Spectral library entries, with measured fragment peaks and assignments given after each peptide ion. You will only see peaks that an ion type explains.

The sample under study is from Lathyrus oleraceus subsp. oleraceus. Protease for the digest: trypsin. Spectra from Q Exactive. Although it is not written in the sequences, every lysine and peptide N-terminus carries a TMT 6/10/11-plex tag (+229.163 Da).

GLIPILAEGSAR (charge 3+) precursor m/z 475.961
157.134	3	internal LA-28
158.092	6	y1-17
173.092	3	internal AE-28
175.119	11	y1
183.149	5	internal IP-28
185.129	2	internal LA
201.087	4	internal AE
211.144	2	internal IP
229.129	5	y2-17
230.170	8	whole tag
287.192	12	b1
316.161	2	y3-17
372.281	15	a2
373.183	3	y4-17
390.209	20	y4
400.276	49	b2
485.365	15	a3
501.242	3	y5-18
513.360	100	b3
519.252	13	y5
590.289	23	y6
610.413	6	b4
695.501	9	a5
703.374	19	y7
723.496	18	b5
Assignment confidence: confident

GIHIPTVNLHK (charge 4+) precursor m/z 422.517
110.072	91	imm(H)
171.113	12	internal PT-28
173.128	6	internal TV-28
181.097	18	internal PT-18
199.108	13	internal PT
201.124	5	internal TV
214.118	7	internal VN
230.170	60	whole tag
259.197	5	a1
269.171	19	b3^2
287.192	43	b1
315.166	6	internal TVN
370.735	5	y4^2
372.281	62	a2
376.276	69	y1
400.276	100	b2
412.219	9	internal PTVN
420.268	5	y5^2
509.340	50	a3
513.335	76	y2
537.335	56	b3
626.420	22	y3
740.462	10	y4
Assignment confidence: confident

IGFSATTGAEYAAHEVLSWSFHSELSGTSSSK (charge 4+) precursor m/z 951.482
110.072	100	imm(H)
120.081	18	imm(F)
136.076	26	imm(Y)
230.170	85	whole tag
267.109	16	internal HE
343.254	11	b1
376.275	27	y1
463.307	12	y2
550.339	12	y3
634.374	20	b4
637.372	26	y4
705.414	18	b5
795.441	28	y6
803.908	15	b14^2
806.459	11	b6
882.471	45	y7
907.507	13	b7
964.529	10	b8
995.557	16	y8
1035.564	12	b9
1164.608	46	b10
1211.635	22	y10
1735.847	57	b15
1834.917	42	b16
1947.990	21	b17
2017.022	17	b18-18
Assignment confidence: confident

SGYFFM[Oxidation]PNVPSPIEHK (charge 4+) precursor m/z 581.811
110.072	11	imm(H)
120.081	84	imm(F)
167.082	15	internal PS-18
183.149	16	internal PI-28
184.108	9	internal PN-28
185.092	7	internal PS
211.144	7	internal PI
212.103	64	internal PN
230.170	37	whole tag
311.171	10	internal PNV
340.186	7	internal PIE
374.223	17	b2
376.276	45	y1
509.292	34	a3
513.335	56	y2
537.287	75	b3
624.367	21	y3-18
642.377	38	y3
656.361	38	a4
684.355	100	b4
755.461	14	y4
803.430	22	a5
831.424	39	b5
852.515	57	y5
939.548	20	y6
1036.599	37	y7
1125.556	8	b8-64
1224.624	6	b9-64
1408.709	13	b11-64
Assignment confidence: confident